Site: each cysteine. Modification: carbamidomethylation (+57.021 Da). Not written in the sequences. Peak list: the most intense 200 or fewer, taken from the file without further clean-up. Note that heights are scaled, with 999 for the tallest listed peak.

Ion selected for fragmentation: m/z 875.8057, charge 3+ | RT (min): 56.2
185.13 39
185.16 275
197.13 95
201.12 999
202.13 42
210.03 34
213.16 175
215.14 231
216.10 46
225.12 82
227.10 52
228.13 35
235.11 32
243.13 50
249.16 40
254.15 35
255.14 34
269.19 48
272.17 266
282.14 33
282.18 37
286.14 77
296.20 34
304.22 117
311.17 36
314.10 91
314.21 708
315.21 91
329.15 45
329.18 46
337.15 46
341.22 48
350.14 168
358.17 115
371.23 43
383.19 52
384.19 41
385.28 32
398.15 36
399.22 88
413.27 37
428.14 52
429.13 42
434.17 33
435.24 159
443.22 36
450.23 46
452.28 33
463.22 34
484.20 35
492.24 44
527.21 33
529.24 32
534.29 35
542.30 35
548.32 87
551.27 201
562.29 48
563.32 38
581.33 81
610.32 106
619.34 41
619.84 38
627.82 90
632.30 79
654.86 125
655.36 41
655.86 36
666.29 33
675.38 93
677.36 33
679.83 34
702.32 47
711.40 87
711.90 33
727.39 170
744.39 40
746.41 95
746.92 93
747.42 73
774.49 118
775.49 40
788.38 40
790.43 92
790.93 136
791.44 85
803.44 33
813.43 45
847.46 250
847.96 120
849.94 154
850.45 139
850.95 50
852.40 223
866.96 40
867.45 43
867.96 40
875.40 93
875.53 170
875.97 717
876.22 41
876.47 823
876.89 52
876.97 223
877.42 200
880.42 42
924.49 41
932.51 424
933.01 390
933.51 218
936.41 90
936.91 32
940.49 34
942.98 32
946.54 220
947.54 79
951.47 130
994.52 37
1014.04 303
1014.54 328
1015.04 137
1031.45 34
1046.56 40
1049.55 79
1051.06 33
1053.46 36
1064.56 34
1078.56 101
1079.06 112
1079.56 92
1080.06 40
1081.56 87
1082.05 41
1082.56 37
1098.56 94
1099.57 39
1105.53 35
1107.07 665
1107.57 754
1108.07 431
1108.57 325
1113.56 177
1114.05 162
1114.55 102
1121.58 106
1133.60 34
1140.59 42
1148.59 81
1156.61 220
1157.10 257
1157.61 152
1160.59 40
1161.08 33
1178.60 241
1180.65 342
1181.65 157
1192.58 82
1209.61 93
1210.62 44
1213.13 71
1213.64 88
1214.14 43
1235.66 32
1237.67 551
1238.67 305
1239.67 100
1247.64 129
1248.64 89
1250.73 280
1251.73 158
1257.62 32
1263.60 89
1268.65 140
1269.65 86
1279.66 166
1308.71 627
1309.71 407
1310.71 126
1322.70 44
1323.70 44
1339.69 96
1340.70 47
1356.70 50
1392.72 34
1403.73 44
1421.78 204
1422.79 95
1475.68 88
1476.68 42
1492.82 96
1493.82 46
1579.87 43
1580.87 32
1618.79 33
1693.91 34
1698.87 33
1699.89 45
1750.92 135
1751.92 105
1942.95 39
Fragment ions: {"185.13": "AI internal", "185.16": "VL-CO internal", "201.12": "b2", "202.13": "b2+i", "213.16": "VL internal", "255.14": "y2-NH3", "272.17": "y2", "286.14": "VGE internal", "296.20": "b3-H2O", "314.21": "b3", "315.21": "b3+i", "350.14": "GEY internal", "385.28": "a4", "399.22": "LVGE internal", "413.27": "b4", "435.24": "y3", "452.28": "b5-H2O", "463.22": "GEYL internal", "542.30": "y9(2+)", "548.32": "y4", "581.33": "b6-H2O", "619.34": "y11(2+)", "619.84": "y11(2+)+i", "654.86": "y12(2+)", "655.36": "y12(2+)+i", "655.86": "y12(2+)+2i", "711.40": "y13(2+)", "711.90": "y13(2+)+i", "744.39": "b7-H2O", "774.49": "y6", "775.49": "y6+i", "790.43": "y15(2+)", "790.93": "y15(2+)+i", "791.44": "y15(2+)+2i", "847.46": "y16(2+)", "847.96": "y16(2+)+i", "866.96": "y17-H2O(2+)", "867.45": "y17-NH3(2+)", "932.51": "b9", "933.51": "b9+i", "946.54": "y8", "947.54": "y8+i", "1014.04": "y19(2+)", "1014.54": "y19(2+)+i", "1015.04": "y19(2+)+2i", "1046.56": "b10", "1078.56": "y20(2+)", "1079.06": "y20(2+)+i", "1079.56": "y20(2+)+2i", "1080.06": "y20(2+)+3i", "1098.56": "y21-NH3(2+)", "1107.07": "y21(2+)", "1107.57": "y21(2+)+i", "1108.07": "y21(2+)+2i", "1108.57": "y21(2+)+3i", "1133.60": "b11", "1156.61": "y22(2+)", "1157.10": "y22(2+)+i", "1157.61": "y22(2+)+2i", "1180.65": "y10", "1181.65": "y10+i", "1213.13": "y23(2+)", "1213.64": "y23(2+)+i", "1214.14": "y23(2+)+2i", "1237.67": "y11", "1238.67": "y11+i", "1239.67": "y11+2i", "1308.71": "y12", "1309.71": "y12+i", "1310.71": "y12+2i", "1421.78": "y13", "1422.79": "y13+i", "1492.82": "y14", "1493.82": "y14+i", "1579.87": "y15", "1580.87": "y15+i", "1693.91": "y16", "1750.92": "y17", "1751.92": "y17+i"}
Interpretation: TVLVGEYLGNSAIAGPHGDLLLYPR
Conf.: 0.99
Modified residues: none
Calculated monoisotopic mass: 2624.3962 Da
Precursor mass error: -0.4 ppm
Share of listed intensity explained: 56%
Taxon: Synechocystis sp.
Neutral mass: 2624.395 Da

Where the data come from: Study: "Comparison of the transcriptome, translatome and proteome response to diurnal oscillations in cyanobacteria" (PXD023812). This sample is of Synechocystis sp. PCC 6803 substr. GT-I origin. The digestion used trypsin. Mass spectrometer: Q Exactive HF. Fragmentation method: HCD.